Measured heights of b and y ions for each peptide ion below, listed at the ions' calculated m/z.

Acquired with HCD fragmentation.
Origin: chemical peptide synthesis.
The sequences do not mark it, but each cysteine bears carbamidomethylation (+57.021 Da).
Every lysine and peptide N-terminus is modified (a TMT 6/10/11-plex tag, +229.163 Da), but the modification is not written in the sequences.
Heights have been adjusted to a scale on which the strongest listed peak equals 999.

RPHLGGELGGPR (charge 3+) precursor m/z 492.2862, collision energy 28
175.12 | 170 "y1"
193.64 | 90 "b1^2"
272.17 | 50 "y2"
310.70 | 260 "b3^2"
329.19 | 40 "y3"
367.24 | 190 "b4^2"
386.21 | 150 "y4"
386.27 | 100 "b1"
395.75 | 130 "b5^2"
424.26 | 70 "b6^2"
428.24 | 80 "y9^2"
488.78 | 869 "b7^2"
496.77 | 40 "y10^2"
499.30 | 390 "y5"
545.32 | 260 "b8^2"
573.83 | 470 "b9^2"
602.34 | 999 "b10^2"
620.38 | 50 "b3"
742.38 | 430 "y8"
855.47 | 140 "y9"
1089.58 | 50 "y11"

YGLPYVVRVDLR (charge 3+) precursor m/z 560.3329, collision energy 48
175.12 | 460 "y1"
288.20 | 999 "y2"
393.23 | 110 "b1"
403.23 | 30 "y3"
450.26 | 390 "b2"
502.30 | 30 "y4"
558.83 | 10 "y9^2"
563.34 | 490 "b3"
589.35 | 20 "b8^2"
615.37 | 20 "y10^2"
660.39 | 40 "b4"
696.40 | 20 "b10^2"
757.47 | 20 "y6"
823.46 | 70 "b5"
922.52 | 10 "b6"

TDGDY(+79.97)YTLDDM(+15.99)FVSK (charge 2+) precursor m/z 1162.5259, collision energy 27
331.22 | 120 "b1"
376.28 | 220 "y1"
446.24 | 999 "b2"
463.31 | 380 "y2"
503.27 | 30 "b3"
562.38 | 110 "y3"
618.29 | 370 "b4"
709.44 | 60 "y4"
856.48 | 270 "y5"
861.32 | 90 "b5"
971.51 | 300 "y6"
1024.39 | 110 "b6"
1086.53 | 120 "y7"
1125.43 | 30 "b7"
1199.62 | 40 "y8"
1238.52 | 80 "b8"
1300.67 | 70 "y9"
1353.54 | 220 "b9"
1463.73 | 50 "y10"
1468.57 | 240 "b10"
1706.76 | 80 "y11"
1762.68 | 30 "b12"
1861.74 | 70 "b13"
1878.81 | 180 "y13"

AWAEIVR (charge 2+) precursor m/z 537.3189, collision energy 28
175.12 | 999 "y1"
274.19 | 40 "y2"
301.21 | 300 "b1"
387.27 | 320 "y3"
487.29 | 90 "b2"
516.31 | 100 "y4"
558.32 | 140 "b3"
587.35 | 80 "y5"
687.37 | 509 "b4"
773.43 | 150 "y6"
800.45 | 330 "b5"
899.52 | 200 "b6"

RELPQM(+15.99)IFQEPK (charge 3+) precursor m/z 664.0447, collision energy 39
237.17 | 80 "y2^2"
258.16 | 50 "b2^2"
314.70 | 40 "b3^2"
363.23 | 70 "b4^2"
376.28 | 260 "y1"
386.27 | 40 "b1"
427.26 | 450 "b5^2"
473.33 | 999 "y2"
500.78 | 300 "b6^2"
515.31 | 50 "b2"
557.32 | 60 "b7^2"
602.37 | 140 "y3"
628.40 | 60 "b3"
630.85 | 50 "b8^2"
694.88 | 30 "b9^2"
725.45 | 10 "b4"
730.43 | 120 "y4"
759.40 | 10 "b10^2"
853.51 | 90 "b5"
877.50 | 130 "y5"
990.58 | 10 "y6"
1000.54 | 20 "b6"

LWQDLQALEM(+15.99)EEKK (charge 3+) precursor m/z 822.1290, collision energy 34
343.25 | 999 "b1"
367.27 | 400 "y2^2"
376.28 | 400 "y1"
431.79 | 400 "y3^2"
529.33 | 400 "b2"
569.83 | 400 "y5^2"
657.39 | 200 "b3"
726.41 | 200 "y8^2"
846.98 | 400 "y10^2"
885.50 | 200 "b5"
1013.56 | 400 "b6"
1061.57 | 200 "y13^2"
1084.60 | 200 "b7"

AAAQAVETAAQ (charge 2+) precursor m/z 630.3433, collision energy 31
147.08 | 709 "y1"
218.11 | 559 "y2"
289.15 | 60 "y3"
301.21 | 40 "b1"
390.20 | 50 "y4"
443.28 | 100 "b3"
519.24 | 10 "y5"
571.34 | 330 "b4"
642.38 | 999 "b5"
741.45 | 470 "b6"
870.49 | 240 "b7"
971.54 | 130 "b8"
1042.57 | 110 "b9"
1113.61 | 90 "b10"

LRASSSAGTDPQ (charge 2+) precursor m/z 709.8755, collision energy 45
147.08 | 759 "y1"
244.13 | 999 "y2"
343.25 | 130 "b1"
359.16 | 30 "y3"
416.25 | 50 "b6^2"
451.77 | 60 "b7^2"
480.28 | 90 "b8^2"
499.36 | 80 "b2"
530.80 | 40 "b9^2"
588.31 | 160 "b10^2"
831.49 | 30 "b6"
902.53 | 30 "b7"
959.55 | 60 "b8"
1060.59 | 30 "b9"
1175.62 | 80 "b10"

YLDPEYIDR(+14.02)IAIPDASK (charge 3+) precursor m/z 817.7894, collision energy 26
373.72 | 10 "y5^2"
376.28 | 10 "y1"
393.23 | 40 "b1"
506.32 | 20 "b2"
534.34 | 150 "y3"
607.38 | 190 "y9^2"
621.34 | 430 "b3"
704.87 | 30 "b9^2"
746.42 | 130 "y5"
761.41 | 20 "b10^2"
796.93 | 20 "b11^2"
802.96 | 80 "y12^2"
847.44 | 30 "b5"
853.47 | 90 "b12^2"
916.01 | 999 "y14^2"
930.55 | 20 "y7"
959.51 | 310 "b14^2"
973.53 | 50 "y15^2"
995.03 | 20 "b15^2"
1030.07 | 50 "y16^2"
1238.61 | 50 "b8"

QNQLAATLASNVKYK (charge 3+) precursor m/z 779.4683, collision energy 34
358.23 | 909 "b1"
376.28 | 999 "y1"
448.80 | 320 "y3^2"
472.27 | 330 "b2"
498.34 | 310 "y4^2"
539.34 | 769 "y2"
555.36 | 300 "y5^2"
598.87 | 549 "y6^2"
600.33 | 879 "b3"
634.39 | 410 "y7^2"
690.93 | 210 "y8^2"
713.41 | 629 "b4"
741.46 | 330 "y9^2"
776.98 | 460 "y10^2"
784.45 | 629 "b5"
812.50 | 579 "y11^2"
855.49 | 490 "b6"
869.04 | 310 "y12^2"
896.60 | 519 "y3"
899.53 | 500 "b13^2"
933.07 | 140 "y13^2"
956.54 | 380 "b7"
981.06 | 140 "b14^2"
990.09 | 390 "y14^2"
995.67 | 130 "y4"
1069.62 | 150 "b8"
1109.71 | 130 "y5"
1140.66 | 130 "b9"
1196.74 | 290 "y6"
1267.78 | 250 "y7"
1380.86 | 100 "y8"
1481.91 | 90 "y9"
1623.98 | 50 "y11"

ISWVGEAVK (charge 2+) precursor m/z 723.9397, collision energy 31
343.25 | 859 "b1"
376.28 | 559 "y1"
430.29 | 420 "b2"
475.34 | 220 "y2"
546.38 | 350 "y3"
616.37 | 480 "b3"
675.42 | 110 "y4"
732.45 | 999 "y5"
772.46 | 70 "b5"
831.51 | 440 "y6"
901.50 | 240 "b6"
972.54 | 210 "b7"
1017.59 | 250 "y7"
1071.60 | 240 "b8"
1104.63 | 739 "y8"